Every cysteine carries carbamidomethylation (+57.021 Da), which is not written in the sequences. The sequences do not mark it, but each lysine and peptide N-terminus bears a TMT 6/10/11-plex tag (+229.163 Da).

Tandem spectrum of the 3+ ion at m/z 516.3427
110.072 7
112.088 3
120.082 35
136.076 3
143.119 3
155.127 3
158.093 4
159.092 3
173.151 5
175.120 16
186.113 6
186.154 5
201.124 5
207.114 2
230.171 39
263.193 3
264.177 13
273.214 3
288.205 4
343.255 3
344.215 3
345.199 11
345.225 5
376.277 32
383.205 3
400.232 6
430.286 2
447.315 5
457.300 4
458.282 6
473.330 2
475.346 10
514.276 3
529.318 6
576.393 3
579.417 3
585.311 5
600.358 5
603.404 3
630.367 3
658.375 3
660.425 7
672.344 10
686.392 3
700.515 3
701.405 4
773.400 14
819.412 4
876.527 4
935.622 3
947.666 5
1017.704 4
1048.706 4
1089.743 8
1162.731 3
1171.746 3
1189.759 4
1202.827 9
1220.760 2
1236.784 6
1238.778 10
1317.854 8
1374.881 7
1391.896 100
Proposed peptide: DLAATIKK
Probability: 0.99
Chemical formula: C62[13C]12H130N13[15N]3O18; Monoisotopic mass: 1546.0063 Da; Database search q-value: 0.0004; Residues whose order the peaks leave open: I6-K7
Peak labels:
cleaved tag: 230.171
b1: 345.199
y1: 376.277
a2: 430.286
b2: 458.282
b3: 529.318
b4: 600.358
b5: 701.405
y4: 947.666
y6: 1089.743
b7: 1171.746
y7: 1202.827

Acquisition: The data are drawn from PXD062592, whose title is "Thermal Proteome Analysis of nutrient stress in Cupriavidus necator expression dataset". The sample material stems from Cupriavidus necator H16. Experimental condition: strain: H16; material: cells. The enzyme used for digestion was trypsin. The data come from Q Exactive. Multiply charged fragments may be listed at their singly charged m/z, since the data were charge-deconvoluted.